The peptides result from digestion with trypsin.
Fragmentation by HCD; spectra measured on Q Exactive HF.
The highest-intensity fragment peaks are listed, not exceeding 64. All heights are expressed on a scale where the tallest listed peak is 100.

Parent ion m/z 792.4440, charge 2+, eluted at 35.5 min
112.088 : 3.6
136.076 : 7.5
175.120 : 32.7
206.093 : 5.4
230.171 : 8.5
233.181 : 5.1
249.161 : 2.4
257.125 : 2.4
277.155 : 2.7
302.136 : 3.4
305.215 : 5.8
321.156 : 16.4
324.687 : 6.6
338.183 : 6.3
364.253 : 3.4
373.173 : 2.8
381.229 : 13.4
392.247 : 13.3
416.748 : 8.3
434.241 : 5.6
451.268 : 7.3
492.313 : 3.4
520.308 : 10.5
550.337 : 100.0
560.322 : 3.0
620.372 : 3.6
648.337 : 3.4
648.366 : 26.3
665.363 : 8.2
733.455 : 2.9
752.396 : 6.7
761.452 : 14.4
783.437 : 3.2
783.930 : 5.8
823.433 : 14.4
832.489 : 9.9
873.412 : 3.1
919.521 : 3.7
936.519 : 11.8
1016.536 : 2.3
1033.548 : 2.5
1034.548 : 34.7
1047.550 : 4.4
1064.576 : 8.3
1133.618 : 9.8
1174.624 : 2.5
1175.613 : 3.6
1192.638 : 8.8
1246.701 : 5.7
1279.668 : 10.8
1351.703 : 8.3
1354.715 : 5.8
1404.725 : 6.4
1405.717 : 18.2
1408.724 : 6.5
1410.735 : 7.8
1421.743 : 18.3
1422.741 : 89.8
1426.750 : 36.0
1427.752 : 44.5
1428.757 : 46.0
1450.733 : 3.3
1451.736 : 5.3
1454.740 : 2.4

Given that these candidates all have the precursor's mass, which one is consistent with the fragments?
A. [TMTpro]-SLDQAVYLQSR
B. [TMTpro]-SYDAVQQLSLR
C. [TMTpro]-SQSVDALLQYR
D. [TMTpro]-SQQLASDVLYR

D = [TMTpro]-SQQLASDVLYR. Compare the matched b and y ions: 3 for A, 3 for B, 7 for C and 19 for D.

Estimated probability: 99%
Assignments: R-NH3 immonium 112.09 | Y immonium 136.08 | y1 175.12 | internal-LY-CO 249.16 | internal-QQ 257.13 | internal-LY 277.16 | internal-SDV 302.14 | cleaved tag 305.22 | y2-NH3 321.16 | y2 338.18 | a1 364.25 | internal-ASDV 373.17 | b1 392.25 | y3-NH3 434.24 | y3 451.27 | a2 492.31 | b2 520.31 | y4 550.34 | a3 620.37 | y5-NH3 648.34 | b3 648.37 | y5 665.36 | a4 733.46 | y6 752.40 | b4 761.45 | parent-H2O²⁺ 783.44 | parent-NH3²⁺ 783.93 | y7 823.43 | b5 832.49 | b6 919.52 | y8 936.52 | b7-H2O 1016.54 | b7 1034.55 | y9-NH3 1047.55 | y9 1064.58 | b8 1133.62 | y10-H2O 1174.62 | y10-NH3 1175.61 | y10 1192.64 | b9 1246.70